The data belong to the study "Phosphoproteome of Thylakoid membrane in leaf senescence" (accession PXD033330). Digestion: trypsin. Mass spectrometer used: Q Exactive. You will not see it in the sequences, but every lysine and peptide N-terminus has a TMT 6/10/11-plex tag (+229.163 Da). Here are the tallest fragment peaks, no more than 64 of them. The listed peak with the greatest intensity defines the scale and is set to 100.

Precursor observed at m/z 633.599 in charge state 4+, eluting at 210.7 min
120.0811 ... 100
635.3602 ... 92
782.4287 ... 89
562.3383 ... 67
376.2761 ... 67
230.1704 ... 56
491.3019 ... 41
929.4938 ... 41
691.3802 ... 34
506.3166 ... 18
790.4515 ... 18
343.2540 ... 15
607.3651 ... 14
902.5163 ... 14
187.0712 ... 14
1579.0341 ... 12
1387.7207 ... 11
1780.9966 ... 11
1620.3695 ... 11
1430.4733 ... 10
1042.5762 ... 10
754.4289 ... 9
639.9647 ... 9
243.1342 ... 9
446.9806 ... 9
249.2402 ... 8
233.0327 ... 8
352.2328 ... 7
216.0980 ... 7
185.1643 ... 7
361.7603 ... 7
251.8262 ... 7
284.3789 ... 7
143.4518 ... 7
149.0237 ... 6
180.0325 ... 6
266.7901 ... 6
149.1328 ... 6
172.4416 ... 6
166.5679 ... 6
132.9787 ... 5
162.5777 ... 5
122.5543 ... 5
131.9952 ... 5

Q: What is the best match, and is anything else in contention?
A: LYEFFLESAGEILVEADK
Match confidence: 99%
Not ruled out: none

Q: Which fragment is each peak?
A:
y(1) 376.2761
y(2) 491.3019
y(3) 562.3383
y(4) 691.3802
y(5) 790.4515
b(1) 343.2540
b(2) 506.3166
b(3) 635.3602
b(4) 782.4287
b(5) 929.4938
b(6) 1042.5762
a(3) 607.3651
a(4) 754.4289
internal GE 187.0712
internal SAG 216.0980
internal LE 243.1342
imm(F) 120.0811
intact tag 230.1704

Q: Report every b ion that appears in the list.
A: b1, b2, b3, b4, b5 and b6.

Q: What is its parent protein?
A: Allene oxide synthase, chloroplastic (CYP74A, Q96242), residues 285 to 302.

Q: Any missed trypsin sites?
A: Missed cleavages: none.